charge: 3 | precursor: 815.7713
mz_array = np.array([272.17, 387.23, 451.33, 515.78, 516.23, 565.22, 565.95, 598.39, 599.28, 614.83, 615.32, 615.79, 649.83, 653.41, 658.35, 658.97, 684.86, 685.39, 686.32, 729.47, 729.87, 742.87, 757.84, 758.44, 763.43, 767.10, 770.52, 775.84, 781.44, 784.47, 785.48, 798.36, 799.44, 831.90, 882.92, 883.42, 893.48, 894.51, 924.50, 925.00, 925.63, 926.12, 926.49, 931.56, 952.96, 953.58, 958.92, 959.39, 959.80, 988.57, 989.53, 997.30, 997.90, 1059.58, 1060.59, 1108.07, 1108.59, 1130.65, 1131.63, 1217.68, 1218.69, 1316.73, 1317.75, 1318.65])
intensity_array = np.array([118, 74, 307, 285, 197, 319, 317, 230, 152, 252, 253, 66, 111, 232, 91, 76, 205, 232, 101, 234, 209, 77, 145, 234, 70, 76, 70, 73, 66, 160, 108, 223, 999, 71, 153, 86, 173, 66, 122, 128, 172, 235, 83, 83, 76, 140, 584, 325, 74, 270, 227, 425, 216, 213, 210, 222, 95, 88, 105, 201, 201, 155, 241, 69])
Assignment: (tmtpro)-GTFPADHVVSAAGFWGPVIGR (confidence 0.99)
Modified residues: a TMTpro tag on the N-terminus
Calculated mass: 2444.2926 Da
Intensity explained: 34%
Bond coverage: 12 of 20
Precursor neutral mass: 2444.292 Da
Fragment ions: y6 (598.39), y7 (784.47), y8 (931.56), y9 (988.57), y10 (1059.58), y11 (1130.65), y11²⁺ (565.95), y12 (1217.68), y13 (1316.73), b6 (893.48), b7²⁺ (515.78), b8²⁺ (565.22), b9²⁺ (614.83), b10²⁺ (658.35), b12²⁺ (729.47), b13²⁺ (757.84), b14²⁺ (831.90), b15²⁺ (924.50), b16²⁺ (952.96), b19²⁺ (1108.07), b11-H2O²⁺ (684.86), b6 13C (894.51)

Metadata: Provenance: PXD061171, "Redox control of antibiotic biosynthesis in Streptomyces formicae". Sample from Streptomyces formicae. Enzyme used for proteolysis: trypsin. The peptide ions were fragmented by CID; the mass spectrometer was Orbitrap Eclipse. The fragment scans are low resolution (about ±0.5 m/z).